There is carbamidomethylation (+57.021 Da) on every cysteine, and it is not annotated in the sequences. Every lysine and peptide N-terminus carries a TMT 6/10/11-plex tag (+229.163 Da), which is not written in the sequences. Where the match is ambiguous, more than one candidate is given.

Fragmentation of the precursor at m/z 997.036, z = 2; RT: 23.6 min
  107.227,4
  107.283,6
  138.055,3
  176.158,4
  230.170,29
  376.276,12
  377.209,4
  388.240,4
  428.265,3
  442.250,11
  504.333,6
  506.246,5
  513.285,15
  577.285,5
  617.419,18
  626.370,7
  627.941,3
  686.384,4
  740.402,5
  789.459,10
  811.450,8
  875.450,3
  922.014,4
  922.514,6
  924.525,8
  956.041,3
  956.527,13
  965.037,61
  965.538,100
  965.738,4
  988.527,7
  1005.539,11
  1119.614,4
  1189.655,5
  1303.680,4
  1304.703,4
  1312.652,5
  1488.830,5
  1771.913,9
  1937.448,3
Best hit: M[Oxidation]EAINALSEGDLQK (high)
PTMs: oxidation on M1 | Elemental formula: C79[13C]8H147N19[15N]2O29S | Explained intensity: 76% | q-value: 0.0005
Explained peaks: 230.17 [whole tag], 376.28 [y1], 377.21 [b1], 442.25 [b2-64], 504.33 [y2], 506.25 [b2], 513.29 [b3-64], 577.29 [b3], 617.42 [y3], 626.37 [b4-64], 789.46 [y5], 811.45 [b6-64], 875.45 [b6], 965.04 [parent-64^2], 965.54 [parent-64^2 M+1], 988.53 [b7], 1005.54 [y7], 1189.66 [y9], 1303.68 [y10], 1312.65 [b11-64]

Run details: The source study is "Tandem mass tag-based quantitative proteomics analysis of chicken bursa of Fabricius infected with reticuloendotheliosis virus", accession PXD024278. Species sampled: Gallus gallus. Recorded for this sample: strain: specific-pathogen-free chicken; material: bursa of Fabricius; fraction: 8. Protease: trypsin. Which instrument and fragmentation? Q Exactive Plus and HCD.